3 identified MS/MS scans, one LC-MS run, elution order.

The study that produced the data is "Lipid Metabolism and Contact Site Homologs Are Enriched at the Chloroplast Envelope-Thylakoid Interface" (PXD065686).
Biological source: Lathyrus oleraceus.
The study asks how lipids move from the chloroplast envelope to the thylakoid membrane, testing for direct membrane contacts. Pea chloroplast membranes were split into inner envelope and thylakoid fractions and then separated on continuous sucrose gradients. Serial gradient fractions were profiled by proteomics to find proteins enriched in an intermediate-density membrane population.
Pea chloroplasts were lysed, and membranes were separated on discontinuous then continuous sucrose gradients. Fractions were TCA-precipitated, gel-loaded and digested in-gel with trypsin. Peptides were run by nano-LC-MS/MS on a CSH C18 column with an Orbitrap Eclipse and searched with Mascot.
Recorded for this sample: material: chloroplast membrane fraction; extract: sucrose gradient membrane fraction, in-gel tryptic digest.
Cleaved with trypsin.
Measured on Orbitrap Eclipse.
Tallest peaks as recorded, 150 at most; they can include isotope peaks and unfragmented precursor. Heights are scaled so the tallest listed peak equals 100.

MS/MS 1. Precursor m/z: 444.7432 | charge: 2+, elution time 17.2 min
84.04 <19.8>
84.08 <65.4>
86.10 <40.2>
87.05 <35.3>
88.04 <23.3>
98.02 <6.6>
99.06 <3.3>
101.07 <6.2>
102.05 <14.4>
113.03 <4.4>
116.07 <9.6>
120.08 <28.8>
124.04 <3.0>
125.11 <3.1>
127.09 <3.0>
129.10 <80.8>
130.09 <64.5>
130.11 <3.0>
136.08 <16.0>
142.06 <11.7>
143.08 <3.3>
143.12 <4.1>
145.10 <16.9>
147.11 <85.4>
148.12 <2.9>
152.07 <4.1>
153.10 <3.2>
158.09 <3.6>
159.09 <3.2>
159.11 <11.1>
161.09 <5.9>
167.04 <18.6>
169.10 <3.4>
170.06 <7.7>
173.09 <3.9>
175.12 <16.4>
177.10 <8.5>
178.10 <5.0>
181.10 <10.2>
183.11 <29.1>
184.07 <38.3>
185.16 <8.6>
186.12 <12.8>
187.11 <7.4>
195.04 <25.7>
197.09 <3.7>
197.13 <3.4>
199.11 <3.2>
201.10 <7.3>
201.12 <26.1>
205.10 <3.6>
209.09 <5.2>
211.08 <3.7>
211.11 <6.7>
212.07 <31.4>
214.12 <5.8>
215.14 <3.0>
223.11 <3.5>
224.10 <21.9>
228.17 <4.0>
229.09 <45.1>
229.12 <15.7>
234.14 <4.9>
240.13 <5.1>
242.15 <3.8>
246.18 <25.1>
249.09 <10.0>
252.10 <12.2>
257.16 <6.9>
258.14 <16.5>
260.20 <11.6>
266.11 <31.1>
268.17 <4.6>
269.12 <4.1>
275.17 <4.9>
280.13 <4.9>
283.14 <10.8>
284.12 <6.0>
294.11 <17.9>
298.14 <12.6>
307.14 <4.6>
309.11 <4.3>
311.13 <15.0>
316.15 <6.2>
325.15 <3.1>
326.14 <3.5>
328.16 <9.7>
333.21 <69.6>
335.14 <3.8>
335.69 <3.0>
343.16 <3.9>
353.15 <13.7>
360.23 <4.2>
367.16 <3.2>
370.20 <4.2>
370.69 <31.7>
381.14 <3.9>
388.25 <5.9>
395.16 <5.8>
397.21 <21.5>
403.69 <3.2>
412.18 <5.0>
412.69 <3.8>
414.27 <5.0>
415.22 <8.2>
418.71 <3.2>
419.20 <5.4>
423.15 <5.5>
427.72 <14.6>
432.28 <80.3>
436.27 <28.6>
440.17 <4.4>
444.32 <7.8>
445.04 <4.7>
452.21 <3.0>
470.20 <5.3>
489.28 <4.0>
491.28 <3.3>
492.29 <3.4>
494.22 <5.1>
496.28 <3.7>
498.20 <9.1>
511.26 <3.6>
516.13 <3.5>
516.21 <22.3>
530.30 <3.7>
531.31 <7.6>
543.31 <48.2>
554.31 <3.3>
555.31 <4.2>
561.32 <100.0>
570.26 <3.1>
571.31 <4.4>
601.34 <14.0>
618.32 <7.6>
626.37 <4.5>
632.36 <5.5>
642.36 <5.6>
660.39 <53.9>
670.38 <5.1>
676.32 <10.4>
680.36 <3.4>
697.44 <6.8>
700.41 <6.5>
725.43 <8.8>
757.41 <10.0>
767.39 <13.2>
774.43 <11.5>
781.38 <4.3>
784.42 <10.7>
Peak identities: 147.11 [y1] | 246.18 [y2] | 333.21 [y3] | 432.28 [y4] | 561.32 [y5] | 660.39 [y6] | 774.43 [y7] | 229.09 [b2] | 328.16 [b3] | 129.10 [y1-H2O] | 130.09 [y1-NH3] | 228.17 [y2-H2O] | 414.27 [y4-H2O] | 543.31 [y5-H2O] | 757.41 [y7-NH3] | 211.08 [b2-H2O] | 212.07 [b2-NH3] | 311.13 [b3-NH3] | 440.17 [b4-NH3] | 87.05 [a1] | 201.10 [a2] | 298.14 [internal EVS-H2O] | 316.15 [internal EVS] | 325.15 [internal NVE-H2O] | 343.16 [internal NVE] | 415.22 [internal VEVS] | 84.04 [E-H2O immonium] | 84.08 [K-NH3 immonium] | 102.05 [E immonium] | 130.11 [y1-H2O+i] | 148.12 [y1+i]
First choice: NNVEVSVK
Confidence: 99%
Other possibilities: -
Monoisotopic mass: 887.4712 Da
Cleavages seen: 7 of 7
Protein: 20 kDa chaperonin, chloroplastic (KIW84_040675, A0A9D4X7V9)

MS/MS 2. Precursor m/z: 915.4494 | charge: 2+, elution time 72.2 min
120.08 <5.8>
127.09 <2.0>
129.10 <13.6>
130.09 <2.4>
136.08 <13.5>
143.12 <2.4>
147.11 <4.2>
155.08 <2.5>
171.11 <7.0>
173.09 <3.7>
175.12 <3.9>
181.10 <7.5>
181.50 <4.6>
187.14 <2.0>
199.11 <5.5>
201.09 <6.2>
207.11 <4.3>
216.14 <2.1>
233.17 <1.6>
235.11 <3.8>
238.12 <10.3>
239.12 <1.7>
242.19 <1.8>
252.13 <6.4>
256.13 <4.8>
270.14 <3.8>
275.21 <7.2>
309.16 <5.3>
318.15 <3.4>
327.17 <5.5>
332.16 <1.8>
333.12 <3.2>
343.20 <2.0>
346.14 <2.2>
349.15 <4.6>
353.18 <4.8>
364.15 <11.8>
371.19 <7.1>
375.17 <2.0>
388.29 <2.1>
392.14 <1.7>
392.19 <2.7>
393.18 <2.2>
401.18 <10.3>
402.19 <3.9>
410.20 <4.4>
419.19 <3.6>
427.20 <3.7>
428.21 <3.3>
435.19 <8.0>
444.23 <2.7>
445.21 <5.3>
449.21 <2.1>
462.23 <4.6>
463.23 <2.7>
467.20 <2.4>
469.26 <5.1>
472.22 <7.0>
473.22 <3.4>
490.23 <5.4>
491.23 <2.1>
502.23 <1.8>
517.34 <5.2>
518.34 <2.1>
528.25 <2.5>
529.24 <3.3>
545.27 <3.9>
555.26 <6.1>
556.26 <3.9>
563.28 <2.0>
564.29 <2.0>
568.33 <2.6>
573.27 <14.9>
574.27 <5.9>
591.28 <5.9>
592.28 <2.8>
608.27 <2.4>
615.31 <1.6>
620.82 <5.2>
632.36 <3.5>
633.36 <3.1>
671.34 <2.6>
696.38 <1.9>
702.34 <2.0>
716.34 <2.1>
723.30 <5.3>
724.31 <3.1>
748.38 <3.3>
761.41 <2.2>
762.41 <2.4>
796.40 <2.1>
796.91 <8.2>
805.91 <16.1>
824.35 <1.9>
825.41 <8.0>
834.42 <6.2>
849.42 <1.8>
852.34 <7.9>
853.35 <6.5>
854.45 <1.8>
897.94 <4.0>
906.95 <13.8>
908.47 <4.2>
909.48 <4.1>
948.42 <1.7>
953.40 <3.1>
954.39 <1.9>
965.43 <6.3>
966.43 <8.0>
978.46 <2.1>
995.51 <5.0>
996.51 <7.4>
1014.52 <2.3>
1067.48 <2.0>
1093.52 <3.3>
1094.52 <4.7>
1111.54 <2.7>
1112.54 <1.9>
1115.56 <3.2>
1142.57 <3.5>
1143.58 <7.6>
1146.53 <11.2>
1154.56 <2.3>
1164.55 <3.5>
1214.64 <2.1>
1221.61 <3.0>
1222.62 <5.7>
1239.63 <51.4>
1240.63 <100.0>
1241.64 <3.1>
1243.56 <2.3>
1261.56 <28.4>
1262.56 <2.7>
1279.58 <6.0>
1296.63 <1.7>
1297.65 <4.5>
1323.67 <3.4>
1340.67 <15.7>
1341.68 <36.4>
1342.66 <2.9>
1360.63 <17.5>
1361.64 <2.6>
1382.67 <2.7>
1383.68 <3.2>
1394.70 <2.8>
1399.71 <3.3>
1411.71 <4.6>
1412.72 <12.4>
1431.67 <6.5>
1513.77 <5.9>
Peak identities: 147.11 [y1] | 275.21 [y2] | 388.29 [y3] | 517.34 [y4] | 632.36 [y5] | 761.41 [y6] | 908.47 [y7] | 995.51 [y8] | 1142.57 [y9] | 1239.63 [y10] | 1340.67 [y11] | 1411.71 [y12] | 318.15 [b3] | 419.19 [b4] | 490.23 [b5] | 591.28 [b6] | 129.10 [y1-H2O] | 130.09 [y1-NH3] | 563.28 [y9-NH3(2+)] | 1221.61 [y10-H2O] | 1323.67 [y11-NH3] | 1394.70 [y12-NH3] | 748.38 [y13-NH3(2+)] | 796.40 [y14-H2O(2+)] | 825.41 [y15-NH3(2+)] | 401.18 [b4-H2O] | 472.22 [b5-H2O] | 573.27 [b6-H2O] | 462.23 [a5] | 906.95 [parent-NH3(2+)] | 238.12 [internal GPT-H2O] | 252.13 [internal PTA-H2O] | 256.13 [internal GPT] | 270.14 [internal PTA] | 327.17 [internal GPTA] | 332.16 [internal PFS] | 346.14 [internal SFE-H2O] | 364.15 [internal SFE] | 371.19 [internal PTAT] | 392.14 [internal FED] | 608.27 [internal PFSFE] | 615.31 [internal PTATPF] | 723.30 [internal PFSFED] | 120.08 [F immonium] | 136.08 [Y immonium] | 239.12 [internal GPT-H2O+i] | 402.19 [b4-H2O+i] | 463.23 [a5+i] | 473.22 [b5-H2O+i] | 518.34 [y4+i] | 574.27 [b6-H2O+i] | 592.28 [b6+i] | 724.31 [internal PFSFED+i] | 909.48 [y7+i]
First choice: YGPTATPFSFEDEIKK
Confidence: 99%
Other possibilities: -
Monoisotopic mass: 1828.8883 Da
Cleavages seen: 13 of 15
Protein: Glutathione peroxidase (KIW84_032241, A0A9D5B1M3)

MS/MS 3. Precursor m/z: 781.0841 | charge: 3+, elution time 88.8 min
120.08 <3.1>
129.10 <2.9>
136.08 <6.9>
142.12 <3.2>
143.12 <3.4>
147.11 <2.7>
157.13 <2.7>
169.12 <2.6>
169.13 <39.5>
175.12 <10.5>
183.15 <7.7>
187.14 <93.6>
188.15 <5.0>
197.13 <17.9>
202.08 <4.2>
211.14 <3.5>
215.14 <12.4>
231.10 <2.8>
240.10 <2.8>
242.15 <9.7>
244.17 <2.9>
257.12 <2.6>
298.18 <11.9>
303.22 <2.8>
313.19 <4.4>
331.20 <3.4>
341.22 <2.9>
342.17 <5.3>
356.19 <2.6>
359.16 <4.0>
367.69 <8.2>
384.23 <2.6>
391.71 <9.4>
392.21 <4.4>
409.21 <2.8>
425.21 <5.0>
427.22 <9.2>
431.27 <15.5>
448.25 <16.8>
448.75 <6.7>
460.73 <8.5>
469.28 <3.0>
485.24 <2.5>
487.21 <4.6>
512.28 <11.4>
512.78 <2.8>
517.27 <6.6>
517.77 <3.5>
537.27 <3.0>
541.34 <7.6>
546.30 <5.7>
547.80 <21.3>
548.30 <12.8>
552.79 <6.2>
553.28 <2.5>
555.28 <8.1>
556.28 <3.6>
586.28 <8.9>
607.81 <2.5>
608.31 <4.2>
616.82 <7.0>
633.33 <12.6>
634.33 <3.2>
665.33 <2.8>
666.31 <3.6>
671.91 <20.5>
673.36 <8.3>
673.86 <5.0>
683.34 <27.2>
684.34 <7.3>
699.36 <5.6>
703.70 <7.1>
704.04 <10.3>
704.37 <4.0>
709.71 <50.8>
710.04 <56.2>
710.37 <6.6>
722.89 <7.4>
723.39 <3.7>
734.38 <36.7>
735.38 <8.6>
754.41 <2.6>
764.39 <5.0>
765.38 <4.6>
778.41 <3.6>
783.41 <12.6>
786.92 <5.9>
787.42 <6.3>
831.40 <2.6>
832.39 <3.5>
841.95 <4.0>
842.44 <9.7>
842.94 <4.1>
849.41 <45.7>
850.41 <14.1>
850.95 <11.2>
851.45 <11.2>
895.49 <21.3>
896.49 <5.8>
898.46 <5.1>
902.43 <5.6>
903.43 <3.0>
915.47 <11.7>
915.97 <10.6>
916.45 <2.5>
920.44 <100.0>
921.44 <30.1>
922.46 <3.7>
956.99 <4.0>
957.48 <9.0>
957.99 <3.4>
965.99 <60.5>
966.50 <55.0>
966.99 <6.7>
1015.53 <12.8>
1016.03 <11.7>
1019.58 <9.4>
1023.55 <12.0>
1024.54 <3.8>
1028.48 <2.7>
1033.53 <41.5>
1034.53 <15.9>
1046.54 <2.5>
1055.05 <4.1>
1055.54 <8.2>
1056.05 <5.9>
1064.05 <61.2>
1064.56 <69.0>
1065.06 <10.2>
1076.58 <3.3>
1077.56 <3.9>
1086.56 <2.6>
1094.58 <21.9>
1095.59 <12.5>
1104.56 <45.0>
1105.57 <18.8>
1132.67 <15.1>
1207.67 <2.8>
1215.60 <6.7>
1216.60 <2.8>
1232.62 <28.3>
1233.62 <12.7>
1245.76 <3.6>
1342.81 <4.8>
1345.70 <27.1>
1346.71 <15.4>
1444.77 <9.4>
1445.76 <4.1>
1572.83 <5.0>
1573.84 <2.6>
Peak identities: 175.12 [y1] | 303.22 [y2] | 431.27 [y3] | 546.30 [y4] | 633.33 [y5] | 734.38 [y6] | 367.69 [y6(2+)] | 849.41 [y7] | 425.21 [y7(2+)] | 920.44 [y8] | 460.73 [y8(2+)] | 1033.53 [y9] | 517.27 [y9(2+)] | 1104.56 [y10] | 552.79 [y10(2+)] | 1232.62 [y11] | 616.82 [y11(2+)] | 1345.70 [y12] | 673.36 [y12(2+)] | 1444.77 [y13] | 722.89 [y13(2+)] | 1572.83 [y14] | 786.92 [y14(2+)] | 850.95 [y15(2+)] | 915.47 [y16(2+)] | 965.99 [y17(2+)] | 1015.53 [y18(2+)] | 1064.05 [y19(2+)] | 709.71 [y19(3+)] | 215.14 [b2] | 831.40 [y7-H2O] | 832.39 [y7-NH3] | 902.43 [y8-H2O] | 903.43 [y8-NH3] | 1086.56 [y10-H2O] | 1215.60 [y11-NH3] | 607.81 [y11-H2O(2+)] | 608.31 [y11-NH3(2+)] | 778.41 [y14-NH3(2+)] | 841.95 [y15-H2O(2+)] | 842.44 [y15-NH3(2+)] | 956.99 [y17-H2O(2+)] | 957.48 [y17-NH3(2+)] | 1055.05 [y19-H2O(2+)] | 1055.54 [y19-NH3(2+)] | 197.13 [b2-H2O] | 187.14 [a2] | 183.15 [internal IP-CO] | 211.14 [internal IP] | 231.10 [internal TE] | 242.15 [internal LQ] | 257.12 [internal QQ] | 298.18 [internal PVT] | 313.19 [internal LQA] | 341.22 [internal QVL] | 356.19 [internal QQV] | 359.16 [internal TEQ] | 384.23 [internal QAIA] | 427.22 [internal PVTE] | 469.28 [internal QQVL] | 487.21 [internal TEQQ] | 555.28 [internal PVTEQ] | 683.34 [internal PVTEQQ] | 188.15 [a2+i] | 517.77 [y9(2+)+i] | 553.28 [y10(2+)+i] | 556.28 [internal PVTEQ+i] | 634.33 [y5+i] | 673.86 [y12(2+)+i] | 684.34 [internal PVTEQQ+i] | 710.04 [y19(3+)+i] | 710.37 [y19(3+)+2i] | 735.38 [y6+i] | 787.42 [y14(2+)+i] | 842.94 [y15-NH3(2+)+i] | 850.41 [y7+i] | 851.45 [y15(2+)+i] | 915.97 [y16(2+)+i] | 921.44 [y8+i] | 957.99 [y17-NH3(2+)+i] | 966.50 [y17(2+)+i] | 966.99 [y17(2+)+2i] | 1016.03 [y18(2+)+i] | 1034.53 [y9+i] | 1056.05 [y19-NH3(2+)+i] | 1064.56 [y19(2+)+i] | 1065.06 [y19(2+)+2i] | 1105.57 [y10+i] | 1216.60 [y11-NH3+i] | 1233.62 [y11+i] | 1346.71 [y12+i] | 1573.84 [y14+i]
First choice: TIPVTEQQVLQAIADTSDQKR
Confidence: 99%
Other possibilities: -
Monoisotopic mass: 2340.2285 Da
Cleavages seen: 19 of 20
Protein: Uncharacterized protein (KIW84_015369, A0A9D5BQC6)